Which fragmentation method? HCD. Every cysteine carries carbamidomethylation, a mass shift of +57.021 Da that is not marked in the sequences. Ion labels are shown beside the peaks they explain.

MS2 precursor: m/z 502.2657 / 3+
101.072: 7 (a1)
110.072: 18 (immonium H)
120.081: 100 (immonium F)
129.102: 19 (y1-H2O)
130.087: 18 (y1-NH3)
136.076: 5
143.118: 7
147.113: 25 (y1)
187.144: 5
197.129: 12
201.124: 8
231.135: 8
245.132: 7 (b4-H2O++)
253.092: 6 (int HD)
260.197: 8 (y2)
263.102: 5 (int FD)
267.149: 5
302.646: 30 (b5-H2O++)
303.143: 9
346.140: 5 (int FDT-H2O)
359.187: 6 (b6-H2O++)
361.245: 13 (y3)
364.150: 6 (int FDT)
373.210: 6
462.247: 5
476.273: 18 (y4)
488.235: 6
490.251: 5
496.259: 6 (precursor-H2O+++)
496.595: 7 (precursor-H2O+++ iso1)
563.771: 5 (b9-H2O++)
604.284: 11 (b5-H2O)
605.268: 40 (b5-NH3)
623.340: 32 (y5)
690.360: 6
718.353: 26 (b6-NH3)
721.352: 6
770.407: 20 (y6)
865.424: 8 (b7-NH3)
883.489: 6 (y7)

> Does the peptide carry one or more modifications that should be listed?
None to report.

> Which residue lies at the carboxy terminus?
Lysine [K].

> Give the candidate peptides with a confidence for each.
QLQHDLFFDTLK (0.99)

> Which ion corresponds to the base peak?
mz=120.081; ion=immonium F; description=the immonium ion of phenylalanine

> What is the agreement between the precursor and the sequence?
m/z calculated: 502.2647. Resulting error: +2.1 ppm.

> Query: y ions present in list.
y1, y2, y3, y4, y5, y6 and y7.